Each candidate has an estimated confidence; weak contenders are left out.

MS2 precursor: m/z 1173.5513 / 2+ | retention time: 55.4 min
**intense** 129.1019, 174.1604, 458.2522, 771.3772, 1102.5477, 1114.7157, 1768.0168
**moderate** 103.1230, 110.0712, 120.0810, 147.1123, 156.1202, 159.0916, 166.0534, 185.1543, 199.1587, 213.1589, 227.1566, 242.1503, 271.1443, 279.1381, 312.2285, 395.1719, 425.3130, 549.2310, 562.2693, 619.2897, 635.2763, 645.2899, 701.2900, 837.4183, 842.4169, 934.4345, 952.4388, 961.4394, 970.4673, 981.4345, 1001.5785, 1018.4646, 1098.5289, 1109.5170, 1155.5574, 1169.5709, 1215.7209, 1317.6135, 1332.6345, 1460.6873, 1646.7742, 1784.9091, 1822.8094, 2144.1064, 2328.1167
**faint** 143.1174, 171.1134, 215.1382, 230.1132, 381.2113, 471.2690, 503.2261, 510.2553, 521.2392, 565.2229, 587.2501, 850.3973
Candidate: GIAWASNWQYAQQAPTDPWR
Confidence: very strong
Modifications: none
Molecular formula: C108H148N30O30
Calculated monoisotopic mass: 2345.0978 Da
Precursor error: -4.1 ppm
Specificity: one end was not made by the enzyme
What each peak is:
458.2522 → y3
771.3772 → y6
842.4169 → y7
970.4673 → y8
1098.5289 → y9
1169.5709 → y10
1332.6345 → y11
1460.6873 → y12
1646.7742 → y13
171.1134 → b2
242.1503 → b3
143.1174 → a2
159.0916 → Imm-W

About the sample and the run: Proteins were proteolysed with trypsin.